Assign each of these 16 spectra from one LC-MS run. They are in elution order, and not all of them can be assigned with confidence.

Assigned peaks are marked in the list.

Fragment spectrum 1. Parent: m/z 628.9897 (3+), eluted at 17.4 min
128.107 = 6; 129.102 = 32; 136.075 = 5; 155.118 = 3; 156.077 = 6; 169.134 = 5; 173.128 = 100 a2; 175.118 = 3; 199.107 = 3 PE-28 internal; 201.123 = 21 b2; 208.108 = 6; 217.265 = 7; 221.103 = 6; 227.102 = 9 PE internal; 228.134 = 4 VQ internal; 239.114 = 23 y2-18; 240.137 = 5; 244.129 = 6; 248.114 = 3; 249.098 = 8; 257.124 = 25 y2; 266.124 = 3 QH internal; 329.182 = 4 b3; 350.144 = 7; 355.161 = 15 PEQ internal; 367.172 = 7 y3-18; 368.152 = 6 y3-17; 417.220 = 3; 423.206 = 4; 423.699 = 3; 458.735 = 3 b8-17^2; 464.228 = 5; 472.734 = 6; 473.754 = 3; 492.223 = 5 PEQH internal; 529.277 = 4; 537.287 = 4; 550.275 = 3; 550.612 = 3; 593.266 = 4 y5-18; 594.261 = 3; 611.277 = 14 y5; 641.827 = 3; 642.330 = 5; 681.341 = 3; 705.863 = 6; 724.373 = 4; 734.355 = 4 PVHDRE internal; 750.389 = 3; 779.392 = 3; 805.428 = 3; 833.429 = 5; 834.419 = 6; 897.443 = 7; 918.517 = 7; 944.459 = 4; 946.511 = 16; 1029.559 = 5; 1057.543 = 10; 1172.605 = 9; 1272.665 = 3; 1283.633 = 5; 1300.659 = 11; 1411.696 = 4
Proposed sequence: TVQPVHDREVLPEQHT [good, 90%]
Calculated monoisotopic mass: 1883.9490 Da; Protein: Allergen (AA0117_g257, A0A177DTM5); Termini: one end was not made by the enzyme; Order not shown by the fragments: T1-V2, P4-L11, P12-Q14, H15-T16

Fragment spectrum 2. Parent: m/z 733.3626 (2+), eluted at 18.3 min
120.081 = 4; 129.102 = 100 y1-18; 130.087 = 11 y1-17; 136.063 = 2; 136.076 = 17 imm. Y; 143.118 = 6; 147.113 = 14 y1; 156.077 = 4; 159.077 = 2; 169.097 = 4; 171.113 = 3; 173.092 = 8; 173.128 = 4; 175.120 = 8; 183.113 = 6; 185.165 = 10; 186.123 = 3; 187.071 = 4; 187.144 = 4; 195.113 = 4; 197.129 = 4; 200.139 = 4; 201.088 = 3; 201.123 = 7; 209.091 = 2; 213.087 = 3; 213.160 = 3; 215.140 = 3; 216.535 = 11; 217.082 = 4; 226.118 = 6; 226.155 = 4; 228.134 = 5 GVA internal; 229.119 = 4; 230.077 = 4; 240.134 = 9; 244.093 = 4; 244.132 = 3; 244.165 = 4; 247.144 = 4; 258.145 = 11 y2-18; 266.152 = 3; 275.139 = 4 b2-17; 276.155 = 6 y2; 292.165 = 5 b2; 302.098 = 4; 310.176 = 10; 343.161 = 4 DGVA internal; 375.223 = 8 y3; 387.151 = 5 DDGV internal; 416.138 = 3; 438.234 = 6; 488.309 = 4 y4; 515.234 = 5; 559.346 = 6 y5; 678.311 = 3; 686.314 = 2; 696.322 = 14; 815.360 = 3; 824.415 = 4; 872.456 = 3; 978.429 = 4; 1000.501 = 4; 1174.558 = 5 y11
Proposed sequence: YKNDDDGVAIVEK [firm, 99%]
Calculated monoisotopic mass: 1464.7096 Da; Protein: 6-phosphogluconate dehydrogenase, decarboxylating (AA0117_g11404, A0A177D5X7); Termini: one end was not made by the enzyme; Order not shown by the fragments: Y1-K2, N3-V8

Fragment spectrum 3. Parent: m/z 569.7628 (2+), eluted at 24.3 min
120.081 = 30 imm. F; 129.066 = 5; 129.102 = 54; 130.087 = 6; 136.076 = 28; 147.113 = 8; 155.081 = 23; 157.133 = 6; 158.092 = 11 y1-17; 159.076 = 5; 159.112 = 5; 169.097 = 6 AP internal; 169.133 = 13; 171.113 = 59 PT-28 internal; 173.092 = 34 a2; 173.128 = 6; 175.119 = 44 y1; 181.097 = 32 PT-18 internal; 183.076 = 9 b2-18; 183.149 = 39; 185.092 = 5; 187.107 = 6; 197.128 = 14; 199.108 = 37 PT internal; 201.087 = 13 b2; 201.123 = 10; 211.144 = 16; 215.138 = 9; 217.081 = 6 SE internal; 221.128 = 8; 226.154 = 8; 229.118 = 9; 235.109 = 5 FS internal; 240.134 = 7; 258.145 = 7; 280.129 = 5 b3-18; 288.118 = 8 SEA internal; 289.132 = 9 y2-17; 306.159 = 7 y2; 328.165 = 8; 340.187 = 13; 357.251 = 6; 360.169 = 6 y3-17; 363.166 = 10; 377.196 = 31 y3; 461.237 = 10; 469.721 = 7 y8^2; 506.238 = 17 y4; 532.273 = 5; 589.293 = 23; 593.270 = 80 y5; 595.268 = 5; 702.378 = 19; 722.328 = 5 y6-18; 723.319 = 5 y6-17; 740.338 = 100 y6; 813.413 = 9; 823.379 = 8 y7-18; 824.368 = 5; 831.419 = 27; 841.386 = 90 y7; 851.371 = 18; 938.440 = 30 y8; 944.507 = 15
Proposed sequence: EAPTFSEAMR [firm, 99%]
Calculated monoisotopic mass: 1137.5125 Da; Protein: Enolase (ENO, Q9HDT3); Termini: one end was not made by the enzyme; Order not shown by the fragments: E1-A2

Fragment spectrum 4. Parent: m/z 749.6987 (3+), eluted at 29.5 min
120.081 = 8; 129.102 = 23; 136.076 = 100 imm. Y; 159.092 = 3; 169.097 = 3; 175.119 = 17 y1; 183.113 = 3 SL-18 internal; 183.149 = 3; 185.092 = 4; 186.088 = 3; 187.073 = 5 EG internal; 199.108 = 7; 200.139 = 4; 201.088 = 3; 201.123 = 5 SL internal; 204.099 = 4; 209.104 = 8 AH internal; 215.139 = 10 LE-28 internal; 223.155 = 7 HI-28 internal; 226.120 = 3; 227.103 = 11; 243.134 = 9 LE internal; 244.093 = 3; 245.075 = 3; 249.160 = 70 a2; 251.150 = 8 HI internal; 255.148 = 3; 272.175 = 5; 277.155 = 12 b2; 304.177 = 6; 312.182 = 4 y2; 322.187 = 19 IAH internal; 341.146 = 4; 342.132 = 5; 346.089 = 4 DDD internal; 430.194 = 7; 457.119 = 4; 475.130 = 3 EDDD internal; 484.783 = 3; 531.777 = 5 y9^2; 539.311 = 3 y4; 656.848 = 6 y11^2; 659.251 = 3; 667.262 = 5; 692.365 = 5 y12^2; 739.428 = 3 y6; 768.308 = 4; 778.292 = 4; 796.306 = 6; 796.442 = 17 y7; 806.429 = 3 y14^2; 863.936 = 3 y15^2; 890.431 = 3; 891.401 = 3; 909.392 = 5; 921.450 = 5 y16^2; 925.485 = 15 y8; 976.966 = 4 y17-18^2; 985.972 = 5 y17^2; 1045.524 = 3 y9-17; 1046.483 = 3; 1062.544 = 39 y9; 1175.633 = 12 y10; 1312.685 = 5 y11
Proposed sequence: YLEDDDIAHIHEGSLNIHR [firm, 99%]
Calculated monoisotopic mass: 2246.0716 Da; Termini: one end was not made by the enzyme; Order not shown by the fragments: Y1-L2, D6-I7, S14-L15, N16-I17

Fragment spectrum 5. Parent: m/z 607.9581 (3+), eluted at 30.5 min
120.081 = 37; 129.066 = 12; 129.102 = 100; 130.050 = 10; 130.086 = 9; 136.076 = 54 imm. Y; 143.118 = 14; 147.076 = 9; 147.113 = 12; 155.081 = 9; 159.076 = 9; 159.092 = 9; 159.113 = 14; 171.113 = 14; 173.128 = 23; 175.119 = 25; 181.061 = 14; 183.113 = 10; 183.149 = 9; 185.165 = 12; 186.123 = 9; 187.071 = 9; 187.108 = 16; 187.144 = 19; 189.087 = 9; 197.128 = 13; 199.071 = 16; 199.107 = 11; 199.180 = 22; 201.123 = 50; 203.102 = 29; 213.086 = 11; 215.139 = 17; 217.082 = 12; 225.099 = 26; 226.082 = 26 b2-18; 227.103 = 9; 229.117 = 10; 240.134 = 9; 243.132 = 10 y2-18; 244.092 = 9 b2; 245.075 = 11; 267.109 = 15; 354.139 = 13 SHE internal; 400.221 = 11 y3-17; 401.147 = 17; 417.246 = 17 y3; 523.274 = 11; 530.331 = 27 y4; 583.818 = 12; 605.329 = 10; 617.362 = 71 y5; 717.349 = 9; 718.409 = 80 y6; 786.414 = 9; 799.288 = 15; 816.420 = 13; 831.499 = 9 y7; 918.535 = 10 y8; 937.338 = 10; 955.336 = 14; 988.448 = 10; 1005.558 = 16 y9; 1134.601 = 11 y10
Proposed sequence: ENGYSHESSLTSLREL [firm, 99%]
Calculated monoisotopic mass: 1820.8541 Da; Termini: one end was not made by the enzyme; Order not shown by the fragments: E1-N2, G3-H6, R14-L16

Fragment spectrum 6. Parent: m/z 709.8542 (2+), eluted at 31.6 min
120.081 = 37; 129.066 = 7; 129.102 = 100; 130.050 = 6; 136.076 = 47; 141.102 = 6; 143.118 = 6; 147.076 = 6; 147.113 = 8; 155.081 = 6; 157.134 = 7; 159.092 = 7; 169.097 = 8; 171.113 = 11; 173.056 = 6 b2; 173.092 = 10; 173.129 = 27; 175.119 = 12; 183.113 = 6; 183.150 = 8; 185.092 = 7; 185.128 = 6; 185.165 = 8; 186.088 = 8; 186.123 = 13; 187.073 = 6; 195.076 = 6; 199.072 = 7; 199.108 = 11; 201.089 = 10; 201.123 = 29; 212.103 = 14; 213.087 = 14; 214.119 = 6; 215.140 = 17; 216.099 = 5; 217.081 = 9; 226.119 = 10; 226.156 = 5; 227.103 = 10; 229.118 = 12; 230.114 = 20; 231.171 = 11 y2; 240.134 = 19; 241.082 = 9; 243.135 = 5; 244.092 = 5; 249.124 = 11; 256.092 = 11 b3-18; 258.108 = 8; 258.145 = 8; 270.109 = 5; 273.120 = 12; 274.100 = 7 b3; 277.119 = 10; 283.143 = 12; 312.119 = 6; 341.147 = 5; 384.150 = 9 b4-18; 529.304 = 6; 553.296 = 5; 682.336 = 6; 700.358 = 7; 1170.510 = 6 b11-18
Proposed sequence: GDTQEEAEKISIV [speculative, 35%]

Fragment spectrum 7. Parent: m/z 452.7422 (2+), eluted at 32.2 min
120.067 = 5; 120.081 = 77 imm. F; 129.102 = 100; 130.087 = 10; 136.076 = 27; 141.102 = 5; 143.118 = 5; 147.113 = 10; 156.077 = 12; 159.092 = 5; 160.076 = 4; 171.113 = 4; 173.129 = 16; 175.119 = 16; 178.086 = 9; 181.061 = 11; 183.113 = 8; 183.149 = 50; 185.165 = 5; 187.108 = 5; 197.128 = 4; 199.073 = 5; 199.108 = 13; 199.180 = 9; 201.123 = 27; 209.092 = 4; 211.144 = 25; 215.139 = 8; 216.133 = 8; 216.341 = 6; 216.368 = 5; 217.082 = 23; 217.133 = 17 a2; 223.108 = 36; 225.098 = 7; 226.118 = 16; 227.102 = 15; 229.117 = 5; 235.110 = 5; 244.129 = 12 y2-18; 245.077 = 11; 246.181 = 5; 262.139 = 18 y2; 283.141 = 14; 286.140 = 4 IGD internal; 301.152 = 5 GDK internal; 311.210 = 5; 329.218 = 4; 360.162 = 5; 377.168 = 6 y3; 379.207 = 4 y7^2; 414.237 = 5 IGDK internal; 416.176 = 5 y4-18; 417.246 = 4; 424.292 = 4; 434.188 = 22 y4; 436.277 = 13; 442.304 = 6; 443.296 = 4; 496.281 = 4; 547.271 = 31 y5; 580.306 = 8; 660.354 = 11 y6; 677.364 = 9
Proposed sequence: FPIIGDKD [firm, 99%]
Calculated monoisotopic mass: 903.4702 Da; Protein: Peroxiredoxin-6 (AA0117_g2422, A0A177E5N4); Termini: one end was not made by the enzyme; Order not shown by the fragments: K7-D8

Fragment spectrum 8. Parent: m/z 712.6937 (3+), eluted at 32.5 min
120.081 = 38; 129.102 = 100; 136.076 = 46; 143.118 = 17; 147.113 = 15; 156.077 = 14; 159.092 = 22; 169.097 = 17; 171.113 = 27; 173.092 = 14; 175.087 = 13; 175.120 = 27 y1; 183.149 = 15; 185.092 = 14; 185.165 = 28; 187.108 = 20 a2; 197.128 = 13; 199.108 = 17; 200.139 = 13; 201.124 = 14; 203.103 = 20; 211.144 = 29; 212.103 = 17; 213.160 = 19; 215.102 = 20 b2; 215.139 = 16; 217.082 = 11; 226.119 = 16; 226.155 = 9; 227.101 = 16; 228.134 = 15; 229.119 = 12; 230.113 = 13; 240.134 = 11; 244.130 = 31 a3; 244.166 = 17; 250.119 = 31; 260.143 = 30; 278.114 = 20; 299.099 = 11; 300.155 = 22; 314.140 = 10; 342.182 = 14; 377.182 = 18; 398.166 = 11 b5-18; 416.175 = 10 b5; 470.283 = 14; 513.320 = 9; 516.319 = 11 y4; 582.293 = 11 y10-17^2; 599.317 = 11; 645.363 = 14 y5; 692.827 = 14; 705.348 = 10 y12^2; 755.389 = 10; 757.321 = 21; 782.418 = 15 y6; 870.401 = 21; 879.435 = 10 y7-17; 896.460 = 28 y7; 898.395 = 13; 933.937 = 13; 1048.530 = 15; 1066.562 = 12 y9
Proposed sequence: VDGSGVLVDNNGINHEELVR [good, 90%]
Calculated monoisotopic mass: 2135.0607 Da; Protein: NAD-specific glutamate dehydrogenase (AA0117_g5163, A0A177DJR7); Termini: one end was not made by the enzyme; Order not shown by the fragments: V1-D2, G3-G5, V6-V8, D9-N11, G12-I13, E17-V19

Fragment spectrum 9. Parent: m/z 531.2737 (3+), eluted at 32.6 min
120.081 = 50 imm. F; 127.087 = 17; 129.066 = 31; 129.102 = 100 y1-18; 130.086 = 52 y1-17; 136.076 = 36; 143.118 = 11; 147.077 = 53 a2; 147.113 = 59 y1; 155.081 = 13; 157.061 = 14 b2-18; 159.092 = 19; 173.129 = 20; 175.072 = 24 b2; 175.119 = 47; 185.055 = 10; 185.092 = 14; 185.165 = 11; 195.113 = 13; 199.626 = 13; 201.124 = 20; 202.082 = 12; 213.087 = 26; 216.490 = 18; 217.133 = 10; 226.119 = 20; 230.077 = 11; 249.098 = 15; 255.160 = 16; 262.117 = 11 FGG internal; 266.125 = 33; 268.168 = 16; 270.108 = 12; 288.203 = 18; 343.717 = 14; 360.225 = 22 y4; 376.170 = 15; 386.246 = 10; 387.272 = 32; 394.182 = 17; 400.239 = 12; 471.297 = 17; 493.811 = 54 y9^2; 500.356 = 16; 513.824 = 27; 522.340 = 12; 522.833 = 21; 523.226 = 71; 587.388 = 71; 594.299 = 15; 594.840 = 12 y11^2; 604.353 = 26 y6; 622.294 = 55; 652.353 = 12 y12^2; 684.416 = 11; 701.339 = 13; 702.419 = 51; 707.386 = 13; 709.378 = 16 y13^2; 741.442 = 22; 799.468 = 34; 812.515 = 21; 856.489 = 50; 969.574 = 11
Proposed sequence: SSNDSDIRIPFGGVK [firm, 99%]
Calculated monoisotopic mass: 1590.8002 Da; Termini: one end was not made by the enzyme; Order not shown by the fragments: S5-D6, I7-I9, P10-F11, G12-V14

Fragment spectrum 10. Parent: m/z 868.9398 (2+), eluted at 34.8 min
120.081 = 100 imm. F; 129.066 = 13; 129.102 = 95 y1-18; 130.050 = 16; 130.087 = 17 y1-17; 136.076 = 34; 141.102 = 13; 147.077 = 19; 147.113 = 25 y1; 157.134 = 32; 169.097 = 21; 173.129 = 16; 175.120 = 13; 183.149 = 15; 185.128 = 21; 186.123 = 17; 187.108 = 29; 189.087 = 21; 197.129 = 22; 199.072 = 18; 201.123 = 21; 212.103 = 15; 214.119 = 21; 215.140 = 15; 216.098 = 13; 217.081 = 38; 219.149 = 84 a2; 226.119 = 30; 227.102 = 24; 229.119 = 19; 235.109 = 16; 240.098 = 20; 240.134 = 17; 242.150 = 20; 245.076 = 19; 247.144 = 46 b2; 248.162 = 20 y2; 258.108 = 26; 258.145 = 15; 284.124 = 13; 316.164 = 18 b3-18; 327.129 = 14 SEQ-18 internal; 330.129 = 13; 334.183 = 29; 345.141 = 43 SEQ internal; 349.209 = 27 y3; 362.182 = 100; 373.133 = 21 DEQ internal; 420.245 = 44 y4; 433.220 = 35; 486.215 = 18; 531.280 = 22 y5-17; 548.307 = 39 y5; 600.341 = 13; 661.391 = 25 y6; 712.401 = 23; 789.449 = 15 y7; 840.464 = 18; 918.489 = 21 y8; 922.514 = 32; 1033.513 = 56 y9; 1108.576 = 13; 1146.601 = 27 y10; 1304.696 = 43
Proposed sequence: VFSEQIDEQIQATTK [firm, 99%]
Calculated monoisotopic mass: 1735.8628 Da; Protein: Importin subunit alpha (AA0117_g3686, A0A177DWN4); Termini: one end was not made by the enzyme; Order not shown by the fragments: V1-F2, S3-Q5

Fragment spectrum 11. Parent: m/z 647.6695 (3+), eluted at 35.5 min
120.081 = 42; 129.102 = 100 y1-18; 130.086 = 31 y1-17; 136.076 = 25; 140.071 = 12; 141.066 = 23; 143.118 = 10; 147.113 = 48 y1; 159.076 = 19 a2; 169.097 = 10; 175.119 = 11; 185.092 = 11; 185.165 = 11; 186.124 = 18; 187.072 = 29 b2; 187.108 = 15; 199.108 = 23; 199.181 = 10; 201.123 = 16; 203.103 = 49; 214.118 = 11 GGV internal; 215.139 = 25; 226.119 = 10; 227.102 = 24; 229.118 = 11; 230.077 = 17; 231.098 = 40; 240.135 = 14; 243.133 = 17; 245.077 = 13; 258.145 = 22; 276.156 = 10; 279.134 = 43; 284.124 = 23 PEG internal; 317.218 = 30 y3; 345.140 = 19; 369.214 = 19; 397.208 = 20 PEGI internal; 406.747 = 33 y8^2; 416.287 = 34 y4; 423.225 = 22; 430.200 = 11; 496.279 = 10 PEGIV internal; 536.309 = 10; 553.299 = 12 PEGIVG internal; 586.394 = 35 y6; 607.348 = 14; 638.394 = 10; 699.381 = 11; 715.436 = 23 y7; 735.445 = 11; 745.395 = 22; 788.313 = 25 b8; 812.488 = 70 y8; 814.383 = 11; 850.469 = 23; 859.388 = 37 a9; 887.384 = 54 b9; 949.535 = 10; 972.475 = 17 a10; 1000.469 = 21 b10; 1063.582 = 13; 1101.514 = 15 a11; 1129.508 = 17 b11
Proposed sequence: ADEDSRGGVLEPEGIVGIK [firm, 99%]
Calculated monoisotopic mass: 1939.9851 Da; Termini: one end was not made by the enzyme; Order not shown by the fragments: A1-D2, E3-G8, G14-I15, G17-I18

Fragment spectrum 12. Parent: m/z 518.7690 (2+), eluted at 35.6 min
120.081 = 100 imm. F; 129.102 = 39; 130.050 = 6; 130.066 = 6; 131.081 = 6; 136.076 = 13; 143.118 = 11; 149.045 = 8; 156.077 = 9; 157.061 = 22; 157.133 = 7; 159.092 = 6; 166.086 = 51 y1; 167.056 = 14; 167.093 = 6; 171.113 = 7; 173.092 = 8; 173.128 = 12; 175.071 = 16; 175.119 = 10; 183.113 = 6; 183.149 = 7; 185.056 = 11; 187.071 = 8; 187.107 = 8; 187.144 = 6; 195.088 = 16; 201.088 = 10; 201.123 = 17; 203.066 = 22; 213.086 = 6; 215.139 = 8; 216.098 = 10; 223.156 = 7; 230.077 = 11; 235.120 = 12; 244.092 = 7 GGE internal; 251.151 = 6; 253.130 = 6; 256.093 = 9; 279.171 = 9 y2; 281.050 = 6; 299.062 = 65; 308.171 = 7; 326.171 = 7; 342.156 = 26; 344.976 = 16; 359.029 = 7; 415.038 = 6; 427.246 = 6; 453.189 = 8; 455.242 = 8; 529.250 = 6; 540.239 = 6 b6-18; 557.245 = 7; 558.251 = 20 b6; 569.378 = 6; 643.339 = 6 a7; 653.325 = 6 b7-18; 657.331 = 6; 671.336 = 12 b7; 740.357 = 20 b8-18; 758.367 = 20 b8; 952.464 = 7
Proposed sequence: KGGEGELSIF [good, 85%]
Calculated monoisotopic mass: 1035.5237 Da; Termini: one end was not made by the enzyme; Order not shown by the fragments: K1-E6

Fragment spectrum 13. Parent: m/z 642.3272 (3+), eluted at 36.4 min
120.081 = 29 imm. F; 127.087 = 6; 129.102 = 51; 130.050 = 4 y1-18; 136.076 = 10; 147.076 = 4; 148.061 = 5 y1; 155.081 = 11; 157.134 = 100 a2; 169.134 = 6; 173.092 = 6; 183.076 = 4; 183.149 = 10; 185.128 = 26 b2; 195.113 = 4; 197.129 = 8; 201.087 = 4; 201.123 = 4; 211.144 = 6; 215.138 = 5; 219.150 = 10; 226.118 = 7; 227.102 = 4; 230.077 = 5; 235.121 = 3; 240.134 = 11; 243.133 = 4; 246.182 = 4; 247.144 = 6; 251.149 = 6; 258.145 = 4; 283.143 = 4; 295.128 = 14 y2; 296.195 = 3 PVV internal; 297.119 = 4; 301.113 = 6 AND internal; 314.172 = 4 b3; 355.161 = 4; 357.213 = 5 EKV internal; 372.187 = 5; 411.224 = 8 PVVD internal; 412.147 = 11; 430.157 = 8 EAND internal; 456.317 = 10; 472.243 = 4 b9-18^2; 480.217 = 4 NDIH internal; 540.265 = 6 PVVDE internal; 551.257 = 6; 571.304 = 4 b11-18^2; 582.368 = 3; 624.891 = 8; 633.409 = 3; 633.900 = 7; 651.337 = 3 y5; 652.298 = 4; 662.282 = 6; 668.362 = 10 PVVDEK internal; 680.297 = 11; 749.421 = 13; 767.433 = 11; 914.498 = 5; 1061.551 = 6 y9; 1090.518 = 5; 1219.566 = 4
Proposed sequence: AIEANDIHPVVDEKVFE [fair, 75%]

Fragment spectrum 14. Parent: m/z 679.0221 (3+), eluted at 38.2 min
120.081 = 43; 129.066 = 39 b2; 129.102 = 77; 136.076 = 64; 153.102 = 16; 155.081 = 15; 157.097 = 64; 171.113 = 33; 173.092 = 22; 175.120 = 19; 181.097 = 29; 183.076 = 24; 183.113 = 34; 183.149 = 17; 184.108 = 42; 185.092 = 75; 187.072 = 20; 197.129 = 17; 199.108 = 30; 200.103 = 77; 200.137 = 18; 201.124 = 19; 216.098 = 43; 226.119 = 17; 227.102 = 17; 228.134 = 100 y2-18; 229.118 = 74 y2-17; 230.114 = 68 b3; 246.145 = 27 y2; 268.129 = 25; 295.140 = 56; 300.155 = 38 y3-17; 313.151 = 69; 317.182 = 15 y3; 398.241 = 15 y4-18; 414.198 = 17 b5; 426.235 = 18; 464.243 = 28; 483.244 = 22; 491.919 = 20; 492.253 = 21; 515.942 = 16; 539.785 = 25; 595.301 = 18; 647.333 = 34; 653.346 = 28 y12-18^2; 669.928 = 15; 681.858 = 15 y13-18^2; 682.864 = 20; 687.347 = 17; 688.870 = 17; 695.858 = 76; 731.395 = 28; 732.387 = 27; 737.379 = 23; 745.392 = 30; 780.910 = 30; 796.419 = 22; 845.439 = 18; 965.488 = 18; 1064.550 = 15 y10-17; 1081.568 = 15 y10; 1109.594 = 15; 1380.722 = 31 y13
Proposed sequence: GATPSQIGEILRDSHGVAQV [good, 90%]
Calculated monoisotopic mass: 2034.0494 Da; Protein: Small ribosomal subunit protein uS15 N-terminal domain-containing protein (AA0117_g8614, A0A177DR99); Termini: one end was not made by the enzyme; Order not shown by the fragments: G1-A2, P4-S5, Q6-I7, G8-I10, L11-V17, Q19-V20

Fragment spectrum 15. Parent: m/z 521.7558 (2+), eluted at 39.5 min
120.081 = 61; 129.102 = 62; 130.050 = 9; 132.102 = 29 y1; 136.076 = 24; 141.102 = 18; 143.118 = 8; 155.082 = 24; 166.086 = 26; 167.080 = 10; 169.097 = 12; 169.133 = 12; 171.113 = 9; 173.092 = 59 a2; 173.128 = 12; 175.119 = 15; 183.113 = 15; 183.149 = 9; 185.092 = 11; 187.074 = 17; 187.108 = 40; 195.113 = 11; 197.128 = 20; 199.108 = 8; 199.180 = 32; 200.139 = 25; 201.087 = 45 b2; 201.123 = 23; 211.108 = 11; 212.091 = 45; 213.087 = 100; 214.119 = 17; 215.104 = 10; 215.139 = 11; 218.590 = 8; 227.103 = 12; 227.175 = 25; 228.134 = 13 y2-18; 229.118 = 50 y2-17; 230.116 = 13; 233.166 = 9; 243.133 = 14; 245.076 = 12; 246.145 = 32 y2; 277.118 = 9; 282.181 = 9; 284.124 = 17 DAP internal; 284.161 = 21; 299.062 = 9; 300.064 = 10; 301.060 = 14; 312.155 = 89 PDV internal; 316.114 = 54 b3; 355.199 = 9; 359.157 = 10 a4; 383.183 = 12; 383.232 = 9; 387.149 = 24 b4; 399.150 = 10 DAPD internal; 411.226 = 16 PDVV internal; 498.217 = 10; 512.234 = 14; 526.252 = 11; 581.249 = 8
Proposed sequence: AEDAPDVVNL [firm, 99%]
Calculated monoisotopic mass: 1041.4979 Da; Termini: one end was not made by the enzyme; Order not shown by the fragments: A1-E2, P5-V8

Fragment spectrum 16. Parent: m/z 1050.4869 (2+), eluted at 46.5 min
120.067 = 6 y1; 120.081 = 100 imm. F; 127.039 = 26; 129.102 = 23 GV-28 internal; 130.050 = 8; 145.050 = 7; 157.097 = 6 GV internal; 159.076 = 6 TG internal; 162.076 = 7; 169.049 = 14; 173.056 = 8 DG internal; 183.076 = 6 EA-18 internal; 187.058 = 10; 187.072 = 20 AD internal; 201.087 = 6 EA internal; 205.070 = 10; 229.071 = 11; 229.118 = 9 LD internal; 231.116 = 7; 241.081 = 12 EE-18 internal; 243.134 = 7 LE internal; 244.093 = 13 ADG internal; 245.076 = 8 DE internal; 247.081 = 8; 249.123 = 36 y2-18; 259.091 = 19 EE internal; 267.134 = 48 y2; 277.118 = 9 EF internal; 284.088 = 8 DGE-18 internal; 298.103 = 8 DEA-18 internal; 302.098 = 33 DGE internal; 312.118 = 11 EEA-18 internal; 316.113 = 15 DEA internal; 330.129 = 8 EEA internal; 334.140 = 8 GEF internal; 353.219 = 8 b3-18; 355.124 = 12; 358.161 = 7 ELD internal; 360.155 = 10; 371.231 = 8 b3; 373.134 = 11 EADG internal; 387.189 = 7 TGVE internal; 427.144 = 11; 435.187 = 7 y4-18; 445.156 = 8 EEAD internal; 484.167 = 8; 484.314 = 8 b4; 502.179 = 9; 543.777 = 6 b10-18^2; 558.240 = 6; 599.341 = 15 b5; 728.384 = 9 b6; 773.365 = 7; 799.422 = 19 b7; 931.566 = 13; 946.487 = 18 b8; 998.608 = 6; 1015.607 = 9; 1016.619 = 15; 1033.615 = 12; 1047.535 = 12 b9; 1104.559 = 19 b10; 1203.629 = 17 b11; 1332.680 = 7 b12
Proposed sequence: KLELDEAFTGVEEADGEFT [firm, 99%]
Calculated monoisotopic mass: 2098.9583 Da; Protein: 60S ribosomal protein (AA0117_g7267, A0A177DFZ5); Termini: one end was not made by the enzyme; Order not shown by the fragments: K1-E3, E13-E17

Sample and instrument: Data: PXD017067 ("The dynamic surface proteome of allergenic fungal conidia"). Recorded for this sample: organism: Alternaria alternata; material: resting conidia. The peptides come from proteins digested with trypsin. Spectra were acquired on Q Exactive.